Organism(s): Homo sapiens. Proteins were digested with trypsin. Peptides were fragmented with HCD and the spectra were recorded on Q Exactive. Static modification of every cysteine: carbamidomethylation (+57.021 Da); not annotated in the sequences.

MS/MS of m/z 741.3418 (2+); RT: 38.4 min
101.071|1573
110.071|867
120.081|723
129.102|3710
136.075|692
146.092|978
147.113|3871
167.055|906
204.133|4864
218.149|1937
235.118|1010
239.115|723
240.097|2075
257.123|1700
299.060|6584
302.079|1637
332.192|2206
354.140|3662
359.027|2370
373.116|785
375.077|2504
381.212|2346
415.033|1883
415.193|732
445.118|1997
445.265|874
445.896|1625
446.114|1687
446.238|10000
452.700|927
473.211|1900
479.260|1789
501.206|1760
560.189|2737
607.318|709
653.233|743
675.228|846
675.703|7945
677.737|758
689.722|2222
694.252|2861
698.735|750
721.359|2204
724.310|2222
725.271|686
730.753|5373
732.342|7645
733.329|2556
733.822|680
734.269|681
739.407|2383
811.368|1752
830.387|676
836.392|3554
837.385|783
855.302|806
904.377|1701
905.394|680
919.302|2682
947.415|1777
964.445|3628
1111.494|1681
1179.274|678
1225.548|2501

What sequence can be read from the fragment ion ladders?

The 2+ precursor ion, m/z 741.3418, has neutral mass 1480.669 Da.

y series from the C-terminal end, starting value H2O + H+ (19.018):
y1 147.113: +128.095 = K
y2 204.133: +57.020 = G
y3 332.192: +128.059 = Q
y4 479.260: +147.068 = F
y5 607.318: +128.058 = Q
y6 721.359: +114.041 = N
y7 836.392: +115.033 = D
y8 964.445: +128.053 = Q
y10 1225.548: +261.103 = possibly F + N (order not shown)
From the end of the y ladder to the whole peptide (MH+): 256.13 = maybe Q + Q

From these steps alone: [256.13][261.103]QDNQFQGK.

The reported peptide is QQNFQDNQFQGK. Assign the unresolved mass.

256.13: QQ, 256.117 by calculation
261.103: NF, 261.111 by calculation
Total: 1480.670 Da calculated, 1480.669 Da from the precursor.

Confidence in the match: almost certain, 99%
Ion assignments: 101.07 a1, 120.08 imm(F), 129.10 y1-H2O, 147.11 y1, 204.13 y2, 239.12 b2-H2O, 240.10 b2-NH3, 257.12 b2, 332.19 y3, 354.14 b3-NH3, 479.26 y4, 501.21 b4-NH3, 607.32 y5, 721.36 y6, 836.39 y7, 947.42 y8-NH3, 964.45 y8, 1225.55 y10